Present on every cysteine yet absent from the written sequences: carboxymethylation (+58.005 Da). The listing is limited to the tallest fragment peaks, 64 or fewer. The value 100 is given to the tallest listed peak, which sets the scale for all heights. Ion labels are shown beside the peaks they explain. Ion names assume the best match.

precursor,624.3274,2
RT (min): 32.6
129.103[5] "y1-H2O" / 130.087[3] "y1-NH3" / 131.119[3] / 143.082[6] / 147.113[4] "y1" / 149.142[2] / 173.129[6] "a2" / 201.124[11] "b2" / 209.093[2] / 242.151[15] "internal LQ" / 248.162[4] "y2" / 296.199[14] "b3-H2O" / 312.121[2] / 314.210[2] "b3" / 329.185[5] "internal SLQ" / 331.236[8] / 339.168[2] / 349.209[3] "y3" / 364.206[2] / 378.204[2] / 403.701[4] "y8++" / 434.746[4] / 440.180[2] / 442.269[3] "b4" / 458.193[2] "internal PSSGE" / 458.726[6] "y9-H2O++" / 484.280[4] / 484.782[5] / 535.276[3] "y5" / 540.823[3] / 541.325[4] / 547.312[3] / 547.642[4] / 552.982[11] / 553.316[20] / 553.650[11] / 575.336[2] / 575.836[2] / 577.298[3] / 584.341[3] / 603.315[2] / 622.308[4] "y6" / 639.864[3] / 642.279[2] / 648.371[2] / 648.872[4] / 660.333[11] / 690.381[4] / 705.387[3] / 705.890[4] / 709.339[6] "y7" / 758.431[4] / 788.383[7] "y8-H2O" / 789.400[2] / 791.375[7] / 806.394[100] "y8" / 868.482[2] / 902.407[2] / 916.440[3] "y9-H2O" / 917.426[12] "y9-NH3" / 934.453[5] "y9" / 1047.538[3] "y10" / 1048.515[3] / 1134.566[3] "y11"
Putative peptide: LSLQPSSGETTK (very strong, 99%)
Mods: none
Chemical formula: C52H90N14O21
Precursor error: -0.2 ppm
Explained intensity: 59%
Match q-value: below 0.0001
Source protein: Pro-interleukin-16 (Il16, O54824)
Location: 856-867
Organism: Mus musculus
Residues the ladder does not order: G8-E9

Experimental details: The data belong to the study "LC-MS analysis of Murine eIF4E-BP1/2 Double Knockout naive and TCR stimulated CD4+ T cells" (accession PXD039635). Sample from Mus musculus. Experimental condition: material: CD4+ T cells. The enzyme used for digestion was trypsin. Acquisition was done on Orbitrap Fusion.